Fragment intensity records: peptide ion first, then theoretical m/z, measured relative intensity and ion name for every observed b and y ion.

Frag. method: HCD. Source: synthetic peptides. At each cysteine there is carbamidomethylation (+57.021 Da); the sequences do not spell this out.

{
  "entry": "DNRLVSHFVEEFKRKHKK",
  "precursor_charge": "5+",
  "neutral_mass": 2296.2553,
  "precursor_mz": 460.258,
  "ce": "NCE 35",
  "peak_list": [[147.113, 100, "y1"], [193.593, 15, "b3++"], [230.077, 3, "b2"], [275.208, 23, "y2"], [324.547, 61, "y7+++"], [343.185, 2, "b6++"], [348.735, 8, "y5++"], [367.561, 3, "y8+++"], [386.178, 71, "b3"], [411.714, 43, "b7++"], [412.267, 8, "y3"], [412.783, 22, "y6++"], [443.598, 7, "y10+++"], [485.249, 42, "b8++"], [486.317, 30, "y7++"], [492.621, 8, "y11+++"], [499.262, 56, "b4"], [534.783, 21, "b9++"], [538.307, 36, "y12+++"], [550.838, 21, "y8++"], [567.318, 37, "y13+++"], [598.331, 26, "b5"], [599.304, 21, "b10++"], [600.341, 14, "y14+++"], [615.359, 44, "y9++"], [663.826, 7, "b11++"], [664.893, 32, "y10++"], [685.363, 27, "b6"], [696.463, 4, "y5"], [738.428, 38, "y11++"], [822.422, 12, "b7"], [1229.711, 2, "y9"]]
}

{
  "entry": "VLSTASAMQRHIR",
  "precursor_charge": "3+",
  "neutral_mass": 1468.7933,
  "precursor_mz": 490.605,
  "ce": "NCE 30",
  "peak_list": [[175.119, 5, "y1"], [213.160, 9, "b2"], [425.262, 1, "y3"], [456.253, 1, "y7++"], [499.769, 4, "y8++"], [535.288, 6, "y9++"], [585.812, 8, "y10++"], [629.328, 100, "y11++"], [685.870, 17, "y12++"]]
}

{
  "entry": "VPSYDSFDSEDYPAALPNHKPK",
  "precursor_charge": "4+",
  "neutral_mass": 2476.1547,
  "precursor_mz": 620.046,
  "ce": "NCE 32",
  "peak_list": [[147.113, 5, "y1"], [197.128, 5, "b2"], [244.166, 25, "y2"], [284.160, 3, "b3"], [358.214, 17, "y10+++"], [360.711, 9, "y6++"], [372.261, 4, "y3"], [412.568, 3, "y11+++"], [417.253, 3, "y7++"], [452.772, 6, "y8++"], [488.290, 14, "y9++"], [509.319, 3, "y4"], [536.817, 100, "y10++"], [561.278, 1, "y15+++"], [562.251, 10, "b5"], [618.348, 22, "y11++"], [649.283, 20, "b6"], [675.862, 21, "y12++"], [720.415, 46, "y6"], [740.383, 6, "y13++"], [783.899, 10, "y14++"], [796.351, 7, "b7"], [833.499, 8, "y7"], [841.413, 6, "y15++"], [904.536, 9, "y8"], [911.378, 22, "b8"], [975.573, 7, "y9"], [998.410, 3, "b9"], [1072.626, 14, "y10"], [1127.453, 1, "b10"], [1242.480, 13, "b11"]]
}

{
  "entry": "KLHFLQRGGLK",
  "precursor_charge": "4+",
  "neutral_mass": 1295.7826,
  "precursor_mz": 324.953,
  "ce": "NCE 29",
  "peak_list": [[147.113, 63, "y1"], [190.126, 4, "b3++"], [242.186, 5, "b2"], [260.197, 9, "y2"], [329.703, 64, "y6++"], [346.538, 7, "b9+++"], [352.542, 95, "y9+++"], [374.240, 13, "y4"], [379.245, 15, "b3"], [384.232, 6, "b6++"], [384.233, 6, "b10+++"], [386.245, 100, "y7++"], [390.237, 38, "y10+++"], [459.780, 90, "y8++"], [519.304, 12, "b9++"], [528.309, 34, "y9++"], [658.399, 41, "y6"], [771.484, 21, "y7"], [918.552, 8, "y8"]]
}

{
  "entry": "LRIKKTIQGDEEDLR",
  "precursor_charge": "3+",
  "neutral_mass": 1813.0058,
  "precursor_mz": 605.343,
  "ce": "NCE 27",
  "peak_list": [[175.119, 14, "y1"], [288.203, 88, "y2"], [320.237, 5, "b5++"], [370.761, 4, "b6++"], [403.230, 3, "y3"], [427.303, 14, "b7++"], [481.215, 3, "y8++"], [491.332, 16, "b8++"], [511.371, 4, "b4"], [519.843, 5, "b9++"], [532.273, 2, "y4"], [577.356, 7, "b10++"], [639.466, 8, "b5"], [641.878, 3, "b11++"], [661.315, 8, "y5"], [706.399, 5, "b12++"], [763.912, 100, "b13++"], [772.918, 3, "y13++"], [776.342, 4, "y6"], [820.454, 4, "b14++"], [833.364, 25, "y7"], [853.598, 4, "b7"], [961.422, 12, "y8"]]
}

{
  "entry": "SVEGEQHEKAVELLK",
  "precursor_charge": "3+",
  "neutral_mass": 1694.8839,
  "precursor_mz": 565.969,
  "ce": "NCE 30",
  "peak_list": [[147.113, 8, "y1"], [187.108, 24, "b2"], [260.197, 6, "y2"], [316.150, 2, "b3"], [373.172, 1, "b4"], [373.281, 4, "y3"], [400.766, 1, "y7++"], [465.287, 1, "y8++"], [502.324, 3, "y4"], [533.816, 4, "y9++"], [597.846, 4, "y10++"], [601.392, 1, "y5"], [662.367, 2, "y11++"], [672.429, 3, "y6"], [690.878, 40, "y12++"], [718.854, 1, "b13++"], [755.399, 100, "y13++"], [800.524, 3, "y7"], [804.933, 2, "y14++"], [929.567, 3, "y8"], [1066.625, 3, "y9"]]
}